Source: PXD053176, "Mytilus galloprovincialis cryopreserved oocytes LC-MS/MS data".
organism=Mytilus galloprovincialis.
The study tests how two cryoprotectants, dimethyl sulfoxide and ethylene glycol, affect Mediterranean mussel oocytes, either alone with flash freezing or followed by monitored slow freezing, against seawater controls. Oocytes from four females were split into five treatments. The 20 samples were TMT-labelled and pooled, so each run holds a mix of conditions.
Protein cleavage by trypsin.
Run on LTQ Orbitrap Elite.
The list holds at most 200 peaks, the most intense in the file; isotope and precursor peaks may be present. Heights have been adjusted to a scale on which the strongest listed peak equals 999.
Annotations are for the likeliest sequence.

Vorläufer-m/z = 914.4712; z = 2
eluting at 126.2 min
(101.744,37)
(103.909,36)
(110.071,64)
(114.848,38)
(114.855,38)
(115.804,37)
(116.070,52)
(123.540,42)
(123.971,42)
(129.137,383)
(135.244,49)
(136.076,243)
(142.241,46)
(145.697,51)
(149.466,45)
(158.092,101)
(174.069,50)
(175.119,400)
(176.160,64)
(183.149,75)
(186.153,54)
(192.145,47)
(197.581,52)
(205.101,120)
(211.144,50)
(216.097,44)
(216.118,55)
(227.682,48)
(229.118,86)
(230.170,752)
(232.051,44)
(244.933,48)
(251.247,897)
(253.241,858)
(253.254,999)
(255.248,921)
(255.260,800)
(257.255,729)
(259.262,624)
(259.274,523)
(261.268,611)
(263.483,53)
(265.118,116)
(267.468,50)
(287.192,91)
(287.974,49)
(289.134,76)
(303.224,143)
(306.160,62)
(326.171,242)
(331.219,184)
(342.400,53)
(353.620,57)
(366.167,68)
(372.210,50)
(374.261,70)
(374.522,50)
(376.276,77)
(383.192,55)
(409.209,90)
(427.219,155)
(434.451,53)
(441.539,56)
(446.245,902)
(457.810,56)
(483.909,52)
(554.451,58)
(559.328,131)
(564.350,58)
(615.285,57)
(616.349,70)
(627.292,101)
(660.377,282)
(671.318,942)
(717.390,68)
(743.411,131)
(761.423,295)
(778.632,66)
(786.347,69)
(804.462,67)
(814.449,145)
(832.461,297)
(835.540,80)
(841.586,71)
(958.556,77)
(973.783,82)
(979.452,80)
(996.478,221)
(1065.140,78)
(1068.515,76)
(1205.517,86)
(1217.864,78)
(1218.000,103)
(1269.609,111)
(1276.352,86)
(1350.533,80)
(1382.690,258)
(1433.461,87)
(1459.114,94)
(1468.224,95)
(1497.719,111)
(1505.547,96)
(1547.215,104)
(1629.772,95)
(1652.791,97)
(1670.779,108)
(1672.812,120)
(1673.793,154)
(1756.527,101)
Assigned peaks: 175.119: y(1), 306.160: y(2), 671.318: y(5), 786.347: y(6), 996.478: y(8), 1269.609: y(11), 1382.690: y(12), 1497.719: y(13), 331.219: b(1), 446.245: b(2), 559.328: b(3), 660.377: b(4), 761.423: b(5), 832.461: b(6), 158.092: y(1)-NH3, 289.134: y(2)-NH3, 979.452: y(8)-NH3, 743.411: b(5)-H2O, 814.449: b(6)-H2O, 303.224: a(1), 804.462: a(6), 326.171: int(PLD), 366.167: int(TYT), 427.219: int(PLDT), 136.076: imm Y, 230.170: whole tag, 129.137: reporter
Possible sequences:
#1 [TMT6plex]-TDLTTAPLDTYTMR (99%)
Molecular formula: C76[13C]4H131N18[15N]O27S; Explained intensity: 36%; Backbone bonds with an ion: 10 of 13; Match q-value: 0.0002; Observed mass: 1826.928 Da; Order not fixed by the main ion series: P7-L8, T10-T12